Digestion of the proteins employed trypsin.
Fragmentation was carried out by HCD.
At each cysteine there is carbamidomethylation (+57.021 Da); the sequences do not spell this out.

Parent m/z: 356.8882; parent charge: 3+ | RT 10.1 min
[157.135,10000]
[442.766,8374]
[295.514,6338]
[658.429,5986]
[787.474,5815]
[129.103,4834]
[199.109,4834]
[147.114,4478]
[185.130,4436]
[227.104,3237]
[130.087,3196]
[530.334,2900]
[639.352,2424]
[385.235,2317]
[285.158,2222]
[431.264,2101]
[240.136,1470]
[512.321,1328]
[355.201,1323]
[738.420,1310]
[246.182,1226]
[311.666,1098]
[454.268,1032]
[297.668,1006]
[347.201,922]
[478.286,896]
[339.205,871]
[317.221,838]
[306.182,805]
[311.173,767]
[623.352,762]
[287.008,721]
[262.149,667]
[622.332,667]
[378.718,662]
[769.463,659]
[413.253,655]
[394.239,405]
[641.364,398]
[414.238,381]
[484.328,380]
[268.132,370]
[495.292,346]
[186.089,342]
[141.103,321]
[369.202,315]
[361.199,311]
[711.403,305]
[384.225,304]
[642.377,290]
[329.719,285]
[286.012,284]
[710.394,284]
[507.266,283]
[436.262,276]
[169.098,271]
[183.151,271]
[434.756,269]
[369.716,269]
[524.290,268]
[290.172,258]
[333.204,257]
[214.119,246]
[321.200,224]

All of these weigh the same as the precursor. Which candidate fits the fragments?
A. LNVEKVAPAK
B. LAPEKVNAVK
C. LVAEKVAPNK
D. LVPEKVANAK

(B)
In terms of matched b and y ions, the counts are 2 for A, 12 for B, 2 for C and 2 for D.

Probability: 0.99
Peak annotations:
y1-18	129.103
y1-17	130.087
int AP-28	141.103
y1	147.114
a2	157.135
int AP	169.098
b2	185.130
int NA	186.089
int PE-28	199.109
int VN	214.119
int PE	227.104
y2	246.182
int VNA	285.158
y8(3+)	295.514
y3	317.221
y6(2+)	329.719
int PEK	355.201
int VNAV	384.225
y7-18(2+)	385.235
y7(2+)	394.239
y4-18	413.253
y4-17	414.238
y4	431.264
y8(2+)	442.766
int PEKV	454.268
y9(2+)	478.286
y5	530.334
int PEKVNA	639.352
y6	658.429
y7-18	769.463
y7	787.474